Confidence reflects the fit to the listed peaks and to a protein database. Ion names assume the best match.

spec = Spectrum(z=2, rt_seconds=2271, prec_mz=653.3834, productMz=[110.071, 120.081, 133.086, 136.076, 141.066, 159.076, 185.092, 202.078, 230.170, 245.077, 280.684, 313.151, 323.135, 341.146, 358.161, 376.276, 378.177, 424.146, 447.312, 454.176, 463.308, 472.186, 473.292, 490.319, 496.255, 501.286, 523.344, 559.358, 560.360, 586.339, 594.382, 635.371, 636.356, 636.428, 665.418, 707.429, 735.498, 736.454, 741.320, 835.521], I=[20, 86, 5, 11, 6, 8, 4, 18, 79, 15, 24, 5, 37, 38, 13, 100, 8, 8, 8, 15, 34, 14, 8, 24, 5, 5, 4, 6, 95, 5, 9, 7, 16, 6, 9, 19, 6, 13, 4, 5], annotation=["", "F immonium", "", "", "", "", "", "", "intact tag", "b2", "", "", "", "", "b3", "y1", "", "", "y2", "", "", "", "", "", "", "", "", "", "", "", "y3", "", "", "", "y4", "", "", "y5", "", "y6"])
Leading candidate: DEILVAAFAK[+229.1629] (99%)
Mods: a TMT 6/10/11-plex tag on K10
Precursor error: -1.6 ppm
Explained intensity: 42%
Precursor neutral mass: 1304.752 Da

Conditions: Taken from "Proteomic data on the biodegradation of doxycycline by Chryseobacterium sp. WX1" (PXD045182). Sample organism: Chryseobacterium sp. P567. Sample details: strain: WX1; material: cells; time: 24 h; medium: doxycycline degradation medium. Peptides were produced with trypsin as the protease. The fragmentation method was HCD, and the measurements were made on Orbitrap Exploris 480.